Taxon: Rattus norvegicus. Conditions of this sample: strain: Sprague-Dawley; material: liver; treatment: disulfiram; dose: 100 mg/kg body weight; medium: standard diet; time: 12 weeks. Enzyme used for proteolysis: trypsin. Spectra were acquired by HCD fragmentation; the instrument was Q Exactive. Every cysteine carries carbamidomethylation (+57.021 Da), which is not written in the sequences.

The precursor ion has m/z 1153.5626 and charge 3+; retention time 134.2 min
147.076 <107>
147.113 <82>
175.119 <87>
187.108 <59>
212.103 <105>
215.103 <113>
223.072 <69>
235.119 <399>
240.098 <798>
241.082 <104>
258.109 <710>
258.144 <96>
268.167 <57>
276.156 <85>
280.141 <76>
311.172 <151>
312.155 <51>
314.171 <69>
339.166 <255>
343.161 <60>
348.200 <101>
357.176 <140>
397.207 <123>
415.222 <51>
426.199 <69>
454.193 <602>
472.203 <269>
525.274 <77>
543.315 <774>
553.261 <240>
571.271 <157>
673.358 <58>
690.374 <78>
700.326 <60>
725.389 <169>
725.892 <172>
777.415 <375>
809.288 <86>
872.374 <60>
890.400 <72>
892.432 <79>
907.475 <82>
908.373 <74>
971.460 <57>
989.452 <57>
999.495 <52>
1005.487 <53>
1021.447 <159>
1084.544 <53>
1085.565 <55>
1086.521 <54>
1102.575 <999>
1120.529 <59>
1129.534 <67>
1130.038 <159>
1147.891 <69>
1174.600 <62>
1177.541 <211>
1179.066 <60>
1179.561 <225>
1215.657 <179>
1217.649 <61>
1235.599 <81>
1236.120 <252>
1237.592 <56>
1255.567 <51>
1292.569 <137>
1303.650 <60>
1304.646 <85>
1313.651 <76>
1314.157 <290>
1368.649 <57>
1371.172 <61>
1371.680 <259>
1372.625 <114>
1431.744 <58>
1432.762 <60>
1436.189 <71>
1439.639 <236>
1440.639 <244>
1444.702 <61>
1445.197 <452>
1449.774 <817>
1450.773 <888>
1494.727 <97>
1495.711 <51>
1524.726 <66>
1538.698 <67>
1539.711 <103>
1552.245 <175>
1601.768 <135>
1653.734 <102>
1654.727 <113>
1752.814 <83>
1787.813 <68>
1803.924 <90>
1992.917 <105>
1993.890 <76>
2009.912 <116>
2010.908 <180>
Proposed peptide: EQVDVFDGVLVCTGHHTDPHLPLDSFPGIEK
ID confidence: very high, 99%
Molecular formula: C154H232N40O49S
Calculated mass: 3457.6613 Da
Error: +1.4 ppm
Share of listed intensity explained: 66%
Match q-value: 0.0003
Neutral mass: 3457.666 Da
Residues the ladder does not order: E1-Q2, L10-V11, C12-D18, P19-H20, P22-L23, P27-I29
Fragment ions: 147.11 y1, 276.16 y2, 543.32 y5, 690.37 y6, 777.42 y7, 892.43 y8, 1102.58 y10, 1215.66 y11, 1449.77 y13, 725.39 y13 2+, 1129.53 y20 2+, 1235.60 y22 2+, 1313.65 y24 2+, 1371.17 y25 2+, 1444.70 y26 2+, 258.11 b2, 357.18 b3, 472.20 b4, 571.27 b5, 890.40 b8, 989.45 b9, 2009.91 b18, 1179.07 b21 2+, 258.14 y2-H2O, 673.36 y6-NH3, 1085.57 y10-NH3, 1431.74 y13-H2O, 1432.76 y13-NH3, 1120.53 y20-H2O 2+, 1304.65 y24-H2O 2+, 1436.19 y26-NH3 2+, 240.10 b2-H2O, 241.08 b2-NH3, 339.17 b3-H2O, 454.19 b4-H2O, 553.26 b5-H2O, 700.33 b6-H2O, 872.37 b8-H2O, 971.46 b9-H2O, 1084.54 b10-H2O, 1147.89 p-NH3 3+, 187.11 internal-VD-CO, 215.10 internal-VD, 235.12 internal-PH, 268.17 internal-PGI, 314.17 internal-VDV, 343.16 internal-QVD, 348.20 internal-PHL, 397.21 internal-PGIE, 725.89 y13 2+ isotope, 1130.04 y20 2+ isotope, 1450.77 y13 isotope, 2010.91 b18 isotope